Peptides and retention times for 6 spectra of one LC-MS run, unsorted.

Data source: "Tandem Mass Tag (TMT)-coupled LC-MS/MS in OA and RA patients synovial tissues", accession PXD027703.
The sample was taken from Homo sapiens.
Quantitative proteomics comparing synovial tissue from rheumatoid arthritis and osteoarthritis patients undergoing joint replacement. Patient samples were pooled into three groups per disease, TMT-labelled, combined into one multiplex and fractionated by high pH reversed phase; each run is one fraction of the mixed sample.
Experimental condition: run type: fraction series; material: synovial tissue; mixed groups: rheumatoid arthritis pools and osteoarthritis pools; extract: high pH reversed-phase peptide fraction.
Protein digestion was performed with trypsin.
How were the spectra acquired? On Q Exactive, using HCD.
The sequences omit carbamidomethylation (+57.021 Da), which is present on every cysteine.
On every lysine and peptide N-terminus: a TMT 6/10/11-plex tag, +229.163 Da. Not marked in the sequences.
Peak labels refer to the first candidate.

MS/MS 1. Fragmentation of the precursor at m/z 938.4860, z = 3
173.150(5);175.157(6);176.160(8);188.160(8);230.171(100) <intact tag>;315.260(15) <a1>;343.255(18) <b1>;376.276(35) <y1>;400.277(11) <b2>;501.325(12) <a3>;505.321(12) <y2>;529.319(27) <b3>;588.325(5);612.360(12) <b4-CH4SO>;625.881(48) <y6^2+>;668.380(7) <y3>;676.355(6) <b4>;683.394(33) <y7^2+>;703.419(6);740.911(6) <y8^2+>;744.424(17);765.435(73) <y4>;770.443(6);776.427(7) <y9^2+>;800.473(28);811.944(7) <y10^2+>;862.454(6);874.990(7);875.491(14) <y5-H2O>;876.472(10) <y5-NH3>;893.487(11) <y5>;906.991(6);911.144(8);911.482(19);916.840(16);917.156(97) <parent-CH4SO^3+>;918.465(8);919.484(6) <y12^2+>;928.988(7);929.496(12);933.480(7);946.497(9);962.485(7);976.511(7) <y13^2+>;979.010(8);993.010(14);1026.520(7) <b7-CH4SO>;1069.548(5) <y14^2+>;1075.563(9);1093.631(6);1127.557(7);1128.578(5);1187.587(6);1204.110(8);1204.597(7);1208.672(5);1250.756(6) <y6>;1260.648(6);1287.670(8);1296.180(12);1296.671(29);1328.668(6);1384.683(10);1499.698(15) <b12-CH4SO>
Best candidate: LGEM(ox)WNNTAADDKQPYEK - confident, 99%
Further peaks fit a co-eluting peptide: TEQWSTLPPETK (2+, m/z 938.02): b3 588.325, y4 703.419, y5 800.473, b6 962.485, b7 1075.563
RT: 30.8 min

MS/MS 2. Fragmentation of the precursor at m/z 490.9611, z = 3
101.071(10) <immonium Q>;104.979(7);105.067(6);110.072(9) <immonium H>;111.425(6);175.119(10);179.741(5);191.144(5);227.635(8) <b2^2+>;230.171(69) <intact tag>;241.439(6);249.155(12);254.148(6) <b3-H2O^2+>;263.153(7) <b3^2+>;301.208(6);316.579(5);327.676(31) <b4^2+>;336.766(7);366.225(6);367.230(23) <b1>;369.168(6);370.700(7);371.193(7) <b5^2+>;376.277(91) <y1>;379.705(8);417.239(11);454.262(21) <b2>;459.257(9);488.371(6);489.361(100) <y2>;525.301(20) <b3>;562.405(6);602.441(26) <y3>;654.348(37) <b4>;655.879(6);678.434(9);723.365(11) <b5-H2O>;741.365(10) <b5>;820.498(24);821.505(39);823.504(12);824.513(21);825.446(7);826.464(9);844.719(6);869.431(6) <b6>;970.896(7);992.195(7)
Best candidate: HSAESQILK - confident, 99%
RT: 18.8 min

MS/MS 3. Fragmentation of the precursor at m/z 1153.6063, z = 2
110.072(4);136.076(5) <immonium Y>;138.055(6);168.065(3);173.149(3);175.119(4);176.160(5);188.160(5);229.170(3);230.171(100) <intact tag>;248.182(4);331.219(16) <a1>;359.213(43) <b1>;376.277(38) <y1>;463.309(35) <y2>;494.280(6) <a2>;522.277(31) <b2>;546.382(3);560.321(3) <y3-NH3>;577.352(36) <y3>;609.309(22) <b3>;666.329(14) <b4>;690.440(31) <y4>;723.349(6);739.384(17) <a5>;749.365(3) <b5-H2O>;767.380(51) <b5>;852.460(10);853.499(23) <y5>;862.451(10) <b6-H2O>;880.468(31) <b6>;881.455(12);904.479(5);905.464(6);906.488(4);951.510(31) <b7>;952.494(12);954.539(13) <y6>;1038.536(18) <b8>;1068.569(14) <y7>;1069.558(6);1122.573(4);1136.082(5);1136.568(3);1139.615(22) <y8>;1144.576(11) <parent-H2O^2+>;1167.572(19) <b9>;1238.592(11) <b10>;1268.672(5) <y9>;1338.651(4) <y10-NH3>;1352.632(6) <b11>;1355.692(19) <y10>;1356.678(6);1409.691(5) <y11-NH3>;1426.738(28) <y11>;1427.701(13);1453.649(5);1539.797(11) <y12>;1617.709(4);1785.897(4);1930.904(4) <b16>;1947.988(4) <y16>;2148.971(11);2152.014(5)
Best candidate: EYSGTIASEANTYLNSK - confident, 99%
RT: 39.0 min

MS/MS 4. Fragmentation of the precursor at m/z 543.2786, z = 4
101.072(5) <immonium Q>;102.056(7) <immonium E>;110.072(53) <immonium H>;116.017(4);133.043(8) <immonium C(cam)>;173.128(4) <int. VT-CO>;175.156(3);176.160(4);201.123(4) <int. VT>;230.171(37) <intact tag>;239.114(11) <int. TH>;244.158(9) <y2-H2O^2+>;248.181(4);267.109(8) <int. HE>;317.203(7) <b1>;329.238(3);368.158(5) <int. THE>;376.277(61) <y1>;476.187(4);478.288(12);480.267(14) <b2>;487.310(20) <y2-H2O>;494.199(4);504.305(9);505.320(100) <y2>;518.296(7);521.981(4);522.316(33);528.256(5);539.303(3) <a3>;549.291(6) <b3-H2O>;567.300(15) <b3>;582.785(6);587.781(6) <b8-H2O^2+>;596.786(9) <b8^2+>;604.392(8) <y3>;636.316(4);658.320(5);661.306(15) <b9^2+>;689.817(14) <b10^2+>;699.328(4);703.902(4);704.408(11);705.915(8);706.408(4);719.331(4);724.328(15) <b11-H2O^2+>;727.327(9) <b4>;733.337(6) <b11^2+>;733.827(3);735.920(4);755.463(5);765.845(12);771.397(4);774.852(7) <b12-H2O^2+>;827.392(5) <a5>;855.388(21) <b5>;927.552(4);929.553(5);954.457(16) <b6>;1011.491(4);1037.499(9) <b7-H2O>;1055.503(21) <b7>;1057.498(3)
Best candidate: SYSCQVTHEGSTVEK - confident, 99%
RT: 19.3 min

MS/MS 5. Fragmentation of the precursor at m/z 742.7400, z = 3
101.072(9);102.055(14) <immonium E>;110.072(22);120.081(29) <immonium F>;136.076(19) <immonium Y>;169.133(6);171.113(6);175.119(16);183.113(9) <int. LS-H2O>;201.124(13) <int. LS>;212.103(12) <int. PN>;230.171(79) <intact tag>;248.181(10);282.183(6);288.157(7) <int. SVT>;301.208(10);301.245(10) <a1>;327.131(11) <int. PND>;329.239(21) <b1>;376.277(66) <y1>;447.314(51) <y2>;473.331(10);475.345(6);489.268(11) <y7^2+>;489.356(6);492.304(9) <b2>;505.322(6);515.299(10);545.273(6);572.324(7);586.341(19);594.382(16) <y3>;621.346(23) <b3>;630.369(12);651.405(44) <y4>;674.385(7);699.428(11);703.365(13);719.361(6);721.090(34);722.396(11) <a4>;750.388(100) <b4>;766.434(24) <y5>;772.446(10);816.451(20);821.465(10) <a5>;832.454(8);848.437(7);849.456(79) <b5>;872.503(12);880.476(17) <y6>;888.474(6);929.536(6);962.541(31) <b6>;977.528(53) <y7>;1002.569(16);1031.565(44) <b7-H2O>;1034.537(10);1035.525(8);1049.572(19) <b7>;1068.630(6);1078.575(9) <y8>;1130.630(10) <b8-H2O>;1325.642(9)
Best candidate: VYEEVLSVTPNDGFAK - confident, 99%
RT: 45.7 min

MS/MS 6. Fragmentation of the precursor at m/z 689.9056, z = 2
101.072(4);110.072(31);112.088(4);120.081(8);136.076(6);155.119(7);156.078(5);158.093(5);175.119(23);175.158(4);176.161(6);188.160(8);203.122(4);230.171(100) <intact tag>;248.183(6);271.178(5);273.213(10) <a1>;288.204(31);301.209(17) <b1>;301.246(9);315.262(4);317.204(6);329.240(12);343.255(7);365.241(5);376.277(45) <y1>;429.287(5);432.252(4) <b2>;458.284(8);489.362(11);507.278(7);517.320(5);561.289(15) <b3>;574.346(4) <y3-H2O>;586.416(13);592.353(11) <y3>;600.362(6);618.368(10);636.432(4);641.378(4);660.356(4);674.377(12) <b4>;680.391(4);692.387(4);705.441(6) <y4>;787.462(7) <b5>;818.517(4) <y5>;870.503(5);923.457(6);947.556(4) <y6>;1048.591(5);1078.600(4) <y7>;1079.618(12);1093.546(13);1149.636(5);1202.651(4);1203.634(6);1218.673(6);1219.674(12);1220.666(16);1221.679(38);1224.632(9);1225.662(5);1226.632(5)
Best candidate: AMEIISEK - confident, 99%
RT: 32.5 min